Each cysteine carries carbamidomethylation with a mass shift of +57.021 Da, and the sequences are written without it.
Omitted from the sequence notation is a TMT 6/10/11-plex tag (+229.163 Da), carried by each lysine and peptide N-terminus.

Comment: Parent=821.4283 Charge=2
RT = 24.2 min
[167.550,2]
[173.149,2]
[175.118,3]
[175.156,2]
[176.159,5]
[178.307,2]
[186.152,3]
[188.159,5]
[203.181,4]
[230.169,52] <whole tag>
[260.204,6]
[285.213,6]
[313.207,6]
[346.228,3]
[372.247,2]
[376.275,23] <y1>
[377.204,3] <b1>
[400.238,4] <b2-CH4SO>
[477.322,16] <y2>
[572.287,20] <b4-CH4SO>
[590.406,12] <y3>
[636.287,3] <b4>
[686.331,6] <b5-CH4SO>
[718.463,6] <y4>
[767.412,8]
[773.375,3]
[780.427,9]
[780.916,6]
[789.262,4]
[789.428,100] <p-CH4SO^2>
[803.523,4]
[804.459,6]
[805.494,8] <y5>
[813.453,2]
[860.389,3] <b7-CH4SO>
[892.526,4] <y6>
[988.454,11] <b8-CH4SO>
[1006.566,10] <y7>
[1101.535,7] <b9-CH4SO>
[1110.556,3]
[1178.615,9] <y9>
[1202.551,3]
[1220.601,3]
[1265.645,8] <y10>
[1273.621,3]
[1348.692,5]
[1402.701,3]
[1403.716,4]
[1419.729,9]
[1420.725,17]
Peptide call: M[Oxidation]SGDNSSQLTK (very high, 99%)
Modifications: oxidation on M1 | Monoisotopic mass: 1640.8445 Da | Backbone bonds with an ion: 9 of 10

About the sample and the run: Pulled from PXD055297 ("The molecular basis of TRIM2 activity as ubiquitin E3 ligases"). The study covers Homo sapiens and Mus musculus. Recorded for this sample: method: TMT isobaric labelling, high pH reversed-phase fractionation, nanoLC-MS/MS DDA; fraction: fraction 11. Enzymatic digestion was performed using trypsin. Method used for fragmentation: HCD.